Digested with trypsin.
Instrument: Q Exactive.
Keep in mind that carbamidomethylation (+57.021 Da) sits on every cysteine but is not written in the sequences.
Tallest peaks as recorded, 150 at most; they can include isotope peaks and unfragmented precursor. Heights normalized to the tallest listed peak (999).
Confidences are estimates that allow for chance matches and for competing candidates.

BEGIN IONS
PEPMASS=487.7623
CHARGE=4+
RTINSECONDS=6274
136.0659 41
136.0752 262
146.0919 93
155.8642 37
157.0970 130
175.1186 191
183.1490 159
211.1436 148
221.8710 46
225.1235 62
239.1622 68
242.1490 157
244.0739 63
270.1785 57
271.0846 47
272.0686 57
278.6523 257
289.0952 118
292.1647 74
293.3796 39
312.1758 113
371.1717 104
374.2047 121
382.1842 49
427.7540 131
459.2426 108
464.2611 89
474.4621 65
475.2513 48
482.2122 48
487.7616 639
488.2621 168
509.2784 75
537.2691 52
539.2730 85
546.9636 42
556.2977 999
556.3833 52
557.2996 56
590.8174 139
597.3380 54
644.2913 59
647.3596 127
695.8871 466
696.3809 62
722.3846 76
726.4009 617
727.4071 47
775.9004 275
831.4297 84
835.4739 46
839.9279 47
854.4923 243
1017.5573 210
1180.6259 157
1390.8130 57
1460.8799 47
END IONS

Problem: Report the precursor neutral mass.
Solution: 1947.020 Da, the result of (m/z minus 1.00728) times 4.

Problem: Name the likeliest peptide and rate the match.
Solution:
* GVIQCPLYYKGIPFHR [high, 99%]

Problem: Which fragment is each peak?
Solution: 175.12 -> y1; 312.18 -> y2; 459.24 -> y3; 556.30 -> y4; 278.65 -> y4++; 726.40 -> y6; 854.49 -> y7; 427.75 -> y7++; 1017.56 -> y8; 509.28 -> y8++; 1180.63 -> y9; 590.82 -> y9++; 647.36 -> y10++; 695.89 -> y11++; 464.26 -> y11+++; 775.90 -> y12++; 839.93 -> y13++; 157.10 -> b2; 270.18 -> b3; 539.27 -> y4-NH3; 831.43 -> y13-NH3++; 487.76 -> precursor++++; 183.15 -> int(PL-CO); 211.14 -> int(PL); 242.15 -> int(IQ); 289.10 -> int(QC); 292.16 -> int(YK); 371.17 -> int(CPL); 374.20 -> int(PLY); 382.18 -> int(PFH); 537.27 -> int(PLYY); 722.38 -> int(PLYYKG); 136.08 -> imm Y; 557.30 -> y4 13C; 727.41 -> y6 13C

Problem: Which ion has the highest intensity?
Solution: What appears at m/z 556.2977 is y4, namely the last 4 residues (PFHR), charge 1+.

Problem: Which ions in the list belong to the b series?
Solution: b2 and b3.

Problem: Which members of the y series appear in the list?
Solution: y1, y2, y3, y4, y6, y7, y8, y9, y10, y11, y12 and y13.